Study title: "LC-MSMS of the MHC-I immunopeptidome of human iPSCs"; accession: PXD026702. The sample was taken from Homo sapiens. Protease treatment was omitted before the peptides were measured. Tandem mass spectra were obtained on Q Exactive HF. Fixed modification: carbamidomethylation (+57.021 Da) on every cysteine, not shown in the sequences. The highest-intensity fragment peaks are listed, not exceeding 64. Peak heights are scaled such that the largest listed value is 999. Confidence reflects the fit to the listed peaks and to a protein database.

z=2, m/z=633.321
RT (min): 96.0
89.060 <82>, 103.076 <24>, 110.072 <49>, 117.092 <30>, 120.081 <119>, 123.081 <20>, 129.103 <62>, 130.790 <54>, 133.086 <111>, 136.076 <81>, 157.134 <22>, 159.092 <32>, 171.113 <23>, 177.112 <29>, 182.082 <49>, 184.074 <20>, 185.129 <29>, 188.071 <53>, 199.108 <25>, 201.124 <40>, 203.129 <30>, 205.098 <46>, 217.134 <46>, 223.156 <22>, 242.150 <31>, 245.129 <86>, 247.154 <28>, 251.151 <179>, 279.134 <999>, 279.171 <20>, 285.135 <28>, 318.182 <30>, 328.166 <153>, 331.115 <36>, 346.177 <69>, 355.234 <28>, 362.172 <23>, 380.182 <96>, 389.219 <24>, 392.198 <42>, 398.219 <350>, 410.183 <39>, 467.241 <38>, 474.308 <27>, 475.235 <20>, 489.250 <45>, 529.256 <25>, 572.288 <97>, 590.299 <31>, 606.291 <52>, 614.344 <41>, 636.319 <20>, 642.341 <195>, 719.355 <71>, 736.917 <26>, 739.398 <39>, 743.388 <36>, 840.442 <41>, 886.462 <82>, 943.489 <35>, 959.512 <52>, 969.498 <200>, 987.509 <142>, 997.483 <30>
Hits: {"IHFPFPFTPY": 0.99}
Mods: none
Molecular formula: C67H84N12O13
Calculated monoisotopic mass: 1264.6281 Da
Backbone bonds with an ion: 7 of 9
Residues the ladder does not order: I1-H2, P4-F5
Interpreted peaks:
89.060 <82> = ?, 103.076 <24> = ?, 110.072 <49> = imm. H, 117.092 <30> = ?, 120.081 <119> = imm. F, 123.081 <20> = ?, 129.103 <62> = ?, 130.790 <54> = ?, 133.086 <111> = ?, 136.076 <81> = imm. Y, 157.134 <22> = ?, 159.092 <32> = ?, 171.113 <23> = int TP-CO, 177.112 <29> = ?, 182.082 <49> = y1, 184.074 <20> = ?, 185.129 <29> = ?, 188.071 <53> = ?, 199.108 <25> = int TP, 201.124 <40> = ?, 203.129 <30> = ?, 205.098 <46> = ?, 217.134 <46> = int FP-CO, 223.156 <22> = a2, 242.150 <31> = ?, 245.129 <86> = int FP, 247.154 <28> = ?, 251.151 <179> = b2, 279.134 <999> = y2, 279.171 <20> = ?, 285.135 <28> = int HF, 318.182 <30> = ?, 328.166 <153> = int PFT-H2O, 331.115 <36> = ?, 346.177 <69> = int PFT, 355.234 <28> = ?, 362.172 <23> = y3-H2O, 380.182 <96> = y3, 389.219 <24> = ?, 392.198 <42> = int FPF, 398.219 <350> = b3, 410.183 <39> = ?, 467.241 <38> = ?, 474.308 <27> = ?, 475.235 <20> = ?, 489.250 <45> = int FPFP, 529.256 <25> = int HFPF, 572.288 <97> = ?, 590.299 <31> = int PFPFT, 606.291 <52> = y5-H2O, 614.344 <41> = a5, 636.319 <20> = ?, 642.341 <195> = b5, 719.355 <71> = ?, 736.917 <26> = ?, 739.398 <39> = b6, 743.388 <36> = ?, 840.442 <41> = ?, 886.462 <82> = b7, 943.489 <35> = ?, 959.512 <52> = a8, 969.498 <200> = b8-H2O, 987.509 <142> = b8, 997.483 <30> = y8-H2O